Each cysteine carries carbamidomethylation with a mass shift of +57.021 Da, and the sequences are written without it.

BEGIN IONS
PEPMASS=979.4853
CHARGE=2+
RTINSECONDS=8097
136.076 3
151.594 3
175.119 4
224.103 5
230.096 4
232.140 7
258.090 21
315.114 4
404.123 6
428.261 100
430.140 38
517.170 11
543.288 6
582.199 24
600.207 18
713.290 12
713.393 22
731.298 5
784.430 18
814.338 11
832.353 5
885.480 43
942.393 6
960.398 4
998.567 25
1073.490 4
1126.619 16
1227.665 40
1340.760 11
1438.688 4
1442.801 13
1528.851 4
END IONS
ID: [Delta:H(2)C(2)]-ACGDSTLTQITAGLDPVGR (90%)
Matched intensity: 87% | Bond coverage: 15 of 18 | Protein's organism: Mus musculus | Precursor neutral mass: 1956.956 Da | Order not fixed by the main ion series: A1-C2, G13-L14, P16-V17
Fragment matches: 175.119: y1, 230.096: a2, 232.140: y2, 258.090: b2, 315.114: b3, 428.261: y4, 430.140: b4, 517.170: b5, 543.288: y5, 600.207: b6-H2O, 713.290: b7-H2O, 713.393: y7, 731.298: b7, 784.430: y8, 814.338: b8-H2O, 832.353: b8, 885.480: y9, 942.393: b9-H2O, 960.398: b9, 998.567: y10, 1073.490: b10, 1126.619: y11, 1227.665: y12, 1340.760: y13

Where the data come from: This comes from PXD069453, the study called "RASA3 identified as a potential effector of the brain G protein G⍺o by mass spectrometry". The biological source of the sample is Mus musculus. Sample conditions: material: whole brain lysate immunoprecipitate; treatment: anti-Gαo IP, GDP; dose: 100 µM nucleotide; extract: gel plug in-gel tryptic digest. Digestion was done with trypsin. The instrument in this experiment was Q Exactive Plus.